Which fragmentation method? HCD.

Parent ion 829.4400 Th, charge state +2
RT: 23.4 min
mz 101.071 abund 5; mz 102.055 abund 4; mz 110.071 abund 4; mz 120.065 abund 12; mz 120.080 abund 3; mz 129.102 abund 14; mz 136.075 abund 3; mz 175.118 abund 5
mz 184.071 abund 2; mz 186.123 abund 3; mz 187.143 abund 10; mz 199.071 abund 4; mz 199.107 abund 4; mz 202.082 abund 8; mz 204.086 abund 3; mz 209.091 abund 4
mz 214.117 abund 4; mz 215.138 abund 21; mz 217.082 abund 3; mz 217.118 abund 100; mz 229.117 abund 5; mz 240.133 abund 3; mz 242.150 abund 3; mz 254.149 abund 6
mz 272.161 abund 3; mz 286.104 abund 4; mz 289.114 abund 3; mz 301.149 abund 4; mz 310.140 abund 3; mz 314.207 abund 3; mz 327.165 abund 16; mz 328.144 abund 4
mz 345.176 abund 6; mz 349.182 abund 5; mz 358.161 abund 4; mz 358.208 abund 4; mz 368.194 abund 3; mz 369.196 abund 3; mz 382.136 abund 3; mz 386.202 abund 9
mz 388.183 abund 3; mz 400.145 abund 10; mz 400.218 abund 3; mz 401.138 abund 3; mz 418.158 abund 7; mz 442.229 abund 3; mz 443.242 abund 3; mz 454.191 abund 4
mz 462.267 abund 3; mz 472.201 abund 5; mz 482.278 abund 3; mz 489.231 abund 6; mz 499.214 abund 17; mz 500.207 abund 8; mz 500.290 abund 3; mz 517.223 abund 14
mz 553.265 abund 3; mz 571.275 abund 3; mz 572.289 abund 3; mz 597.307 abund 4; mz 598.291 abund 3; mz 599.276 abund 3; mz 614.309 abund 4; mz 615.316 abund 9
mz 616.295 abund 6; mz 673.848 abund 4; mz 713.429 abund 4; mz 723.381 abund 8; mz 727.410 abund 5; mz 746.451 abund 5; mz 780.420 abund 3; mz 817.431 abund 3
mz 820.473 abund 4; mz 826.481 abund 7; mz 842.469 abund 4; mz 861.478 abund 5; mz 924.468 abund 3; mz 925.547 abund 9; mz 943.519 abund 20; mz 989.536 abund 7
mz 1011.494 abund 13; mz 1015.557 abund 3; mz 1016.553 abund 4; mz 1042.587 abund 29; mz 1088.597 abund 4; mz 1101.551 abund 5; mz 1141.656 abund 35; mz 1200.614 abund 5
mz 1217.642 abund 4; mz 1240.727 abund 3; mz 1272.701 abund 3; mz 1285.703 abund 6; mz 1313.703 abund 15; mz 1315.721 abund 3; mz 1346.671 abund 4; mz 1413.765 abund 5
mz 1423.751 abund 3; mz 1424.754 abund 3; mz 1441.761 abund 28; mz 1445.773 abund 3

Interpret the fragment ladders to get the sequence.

Charge 2+ and m/z 829.4400 put the neutral mass of the precursor at 1656.865 Da.

In the y series, reading runs from the C-terminus and begins at water plus a proton (19.018):
y1 120.065: +101.047 = T
y2 217.118: +97.053 = P
y3 345.176: +128.058 = Q
y 713.429: +368.253 = a gap, not read here
y 842.469: +129.040 = E
y 943.519: +101.050 = T
y 1042.587: +99.068 = V
y 1141.656: +99.069 = V
y 1240.727: +99.071 = V
Delta mass, final y ion to intact peptide (MH+): 417.15 = a gap, not read here

From a start of one proton (1.007), the b ions read from the N-terminal end:
b2 217.082: +216.075 = a gap that could be D + T, or E + S
b4 418.158: +201.076 = a gap that could be N + S
b5 517.223: +99.065 = V
b6 616.295: +99.072 = V
b 1101.551: +485.256 = a gap, not read here
b 1200.614: +99.063 = V
b 1313.703: +113.089 = L/I
b 1441.761: +128.058 = Q
From the final b ion to the full peptide (MH+, water subtracted): 198.10 = a gap that could be P + T

Between the cleavages of b 1101.551 and y 713.429, by the precursor mass: 156.10 = R

These singly charged ions give only part of the sequence: <gap 216.075><gap 201.076>VVVTERVLQPT. Leu and Ile weigh the same, so both are written L.

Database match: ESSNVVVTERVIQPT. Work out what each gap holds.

ES accounts for the 216.075 gap (calc. 216.075).
SN accounts for the 201.076 gap (calc. 201.075).
The whole peptide comes to 1656.868 Da, against 1656.865 measured.

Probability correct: 0.99
Ions assigned:
mz,ion
101.071,Q immonium
102.055,a1
120.065,y1
184.071,internal-SN-H2O
186.123,internal-NV-CO
199.071,b2-H2O
199.107,y2-H2O
202.082,internal-SN
214.117,internal-NV
217.082,b2
217.118,y2
242.150,internal-IQ
286.104,b3-H2O
289.114,internal-SSN
301.149,internal-SNV
327.165,y3-H2O
345.176,y3
388.183,internal-SSNV
400.145,b4-H2O
400.218,internal-SNVV
418.158,b4
489.231,a5
499.214,b5-H2O
517.223,b5
616.295,b6
713.429,y6
842.469,y7
943.519,y8
1042.587,y9
1101.551,b10
1141.656,y10
1200.614,b11
1240.727,y11
1285.703,a12
1313.703,b12
1413.765,a13
1423.751,b13-H2O
1424.754,b13-H2O isotope
1441.761,b13